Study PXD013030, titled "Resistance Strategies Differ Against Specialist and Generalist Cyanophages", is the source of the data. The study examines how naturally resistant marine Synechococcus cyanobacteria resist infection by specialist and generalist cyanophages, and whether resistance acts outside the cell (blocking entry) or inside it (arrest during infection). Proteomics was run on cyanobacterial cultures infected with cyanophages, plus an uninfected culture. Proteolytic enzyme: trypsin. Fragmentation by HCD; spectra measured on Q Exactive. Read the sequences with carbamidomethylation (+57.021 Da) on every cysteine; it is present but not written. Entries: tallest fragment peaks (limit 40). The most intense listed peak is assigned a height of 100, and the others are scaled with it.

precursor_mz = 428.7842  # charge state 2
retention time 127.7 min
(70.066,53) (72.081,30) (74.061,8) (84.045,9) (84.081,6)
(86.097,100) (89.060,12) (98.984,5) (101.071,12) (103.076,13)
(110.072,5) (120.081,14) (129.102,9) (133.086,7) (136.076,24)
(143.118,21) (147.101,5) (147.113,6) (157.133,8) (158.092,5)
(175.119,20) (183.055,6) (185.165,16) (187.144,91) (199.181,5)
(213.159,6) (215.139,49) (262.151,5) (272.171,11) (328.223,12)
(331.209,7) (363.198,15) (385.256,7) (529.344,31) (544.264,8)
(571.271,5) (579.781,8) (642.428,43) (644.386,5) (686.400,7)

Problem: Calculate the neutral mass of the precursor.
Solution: The neutral mass is 855.554 Da, from (m/z − 1.00728) × 2.

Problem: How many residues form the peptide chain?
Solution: The peptide has 8 residues.

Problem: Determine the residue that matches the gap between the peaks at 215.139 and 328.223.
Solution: Here the gap is 113.084, a match for leucine or isoleucine (L/I) with its residue mass of 113.084.

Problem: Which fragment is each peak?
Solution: y1+ +R (175.119); y3+ +VG (331.209); y5+ +VV (529.344); y6+ +L (642.428); b2+ +TL (215.139); b3+ +L (328.223); y1-NH3+ (158.092); a1+ (74.061); a2+ (187.144); internal-LV-CO (185.165); internal-LV (213.159); immonium V (72.081); immonium L/I (86.097)

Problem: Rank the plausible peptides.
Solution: TLLVVVGR (90%)

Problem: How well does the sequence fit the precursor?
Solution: A theoretical m/z of 428.7844 puts the error at -0.4 ppm.

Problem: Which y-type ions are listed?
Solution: y1, y3, y5 and y6.

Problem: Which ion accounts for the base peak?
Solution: The ion at m/z 86.097 is immonium L/I, corresponding to the immonium ion of leucine or isoleucine.